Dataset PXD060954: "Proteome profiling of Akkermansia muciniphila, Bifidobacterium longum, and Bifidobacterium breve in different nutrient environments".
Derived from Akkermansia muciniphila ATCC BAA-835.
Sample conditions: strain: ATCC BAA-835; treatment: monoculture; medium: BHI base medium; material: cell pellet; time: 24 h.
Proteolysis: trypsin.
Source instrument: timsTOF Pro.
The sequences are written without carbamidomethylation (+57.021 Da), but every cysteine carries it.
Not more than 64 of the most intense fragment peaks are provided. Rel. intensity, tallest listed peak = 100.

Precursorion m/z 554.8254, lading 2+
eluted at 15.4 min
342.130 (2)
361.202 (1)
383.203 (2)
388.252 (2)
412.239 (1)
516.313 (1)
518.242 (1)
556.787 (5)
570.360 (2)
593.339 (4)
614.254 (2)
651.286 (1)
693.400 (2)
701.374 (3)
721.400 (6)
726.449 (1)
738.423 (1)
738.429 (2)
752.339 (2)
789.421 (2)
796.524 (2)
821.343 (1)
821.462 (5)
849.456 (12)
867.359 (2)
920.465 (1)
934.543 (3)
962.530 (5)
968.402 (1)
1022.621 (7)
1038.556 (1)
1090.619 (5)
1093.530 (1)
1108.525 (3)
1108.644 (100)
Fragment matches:
1108.64: precursor
849.46: b7
721.40: b6
821.46: a7
962.53: b8
593.34: b5
934.54: a8
383.20: b3
693.40: a6
388.25: y3
361.20: b6++
726.45: y6
516.31: y4
Potential peptides:
* PERPIQQLK, 0.99
Modified residues: none
Elemental formula: C49H85N15O14
Theoretical neutral mass: 1107.6400 Da
Error: -3.4 ppm
Share of listed intensity explained: 75%
Bonds covered: 5 of 8
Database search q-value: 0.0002
From protein: Uracil-DNA glycosylase superfamily (Amuc_0211, B2UMA6)
Taxon: Akkermansia muciniphila
Precursor neutral mass: 1107.636 Da
Peptide ends: one end was not made by the enzyme